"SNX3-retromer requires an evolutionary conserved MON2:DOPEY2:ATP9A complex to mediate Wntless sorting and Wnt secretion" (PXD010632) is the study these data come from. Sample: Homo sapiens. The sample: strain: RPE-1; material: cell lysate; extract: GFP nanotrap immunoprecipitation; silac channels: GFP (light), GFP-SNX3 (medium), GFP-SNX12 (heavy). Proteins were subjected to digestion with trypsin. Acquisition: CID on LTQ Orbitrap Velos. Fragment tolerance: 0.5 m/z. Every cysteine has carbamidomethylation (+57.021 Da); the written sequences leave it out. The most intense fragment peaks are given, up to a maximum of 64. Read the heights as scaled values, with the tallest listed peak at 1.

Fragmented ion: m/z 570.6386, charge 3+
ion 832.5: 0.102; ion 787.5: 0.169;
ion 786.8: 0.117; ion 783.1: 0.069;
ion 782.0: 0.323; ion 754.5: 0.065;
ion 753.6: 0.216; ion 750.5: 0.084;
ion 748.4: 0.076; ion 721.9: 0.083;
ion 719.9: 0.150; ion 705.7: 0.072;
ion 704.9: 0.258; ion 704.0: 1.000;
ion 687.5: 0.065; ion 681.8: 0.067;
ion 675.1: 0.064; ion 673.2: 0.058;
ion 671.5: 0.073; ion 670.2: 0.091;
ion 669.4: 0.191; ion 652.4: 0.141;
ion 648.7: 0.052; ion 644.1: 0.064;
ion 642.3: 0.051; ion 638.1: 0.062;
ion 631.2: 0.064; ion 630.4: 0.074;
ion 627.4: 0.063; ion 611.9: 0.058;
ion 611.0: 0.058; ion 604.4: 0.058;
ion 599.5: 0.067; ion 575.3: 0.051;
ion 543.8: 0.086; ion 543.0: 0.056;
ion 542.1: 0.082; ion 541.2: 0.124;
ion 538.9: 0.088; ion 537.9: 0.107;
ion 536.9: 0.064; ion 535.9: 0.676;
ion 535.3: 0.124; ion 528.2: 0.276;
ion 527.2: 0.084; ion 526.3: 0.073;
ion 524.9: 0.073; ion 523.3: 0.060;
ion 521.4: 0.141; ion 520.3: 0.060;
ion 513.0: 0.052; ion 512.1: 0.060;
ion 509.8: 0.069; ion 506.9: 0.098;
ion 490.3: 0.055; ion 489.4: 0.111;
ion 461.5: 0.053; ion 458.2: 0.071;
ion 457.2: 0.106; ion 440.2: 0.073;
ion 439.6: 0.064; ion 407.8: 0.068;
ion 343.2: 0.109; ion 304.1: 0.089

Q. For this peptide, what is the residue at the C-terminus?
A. That is lysine (K).

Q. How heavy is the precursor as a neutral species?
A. The expression (m/z − 1.00728) × 3 evaluates to 1708.894 Da.

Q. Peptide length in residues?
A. Number of residues: 15.

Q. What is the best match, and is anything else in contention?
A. M(+15.99)GVGKLEM(+15.99)YVLNPVK, confident, 99%

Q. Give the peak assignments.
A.
y3 +PVK: 343.2
y4 +N: 457.2
y6 +VL: 669.4
y7 +Y: 832.5
y12++: 704.0
y13++ +V: 753.6
y14++ +G: 782.0
b3 +M(+15.99)GV: 304.1
b5 +GK: 489.4
b9++: 521.4
b11++ +VL: 627.4
y6-NH3: 652.4
y6 13C: 670.2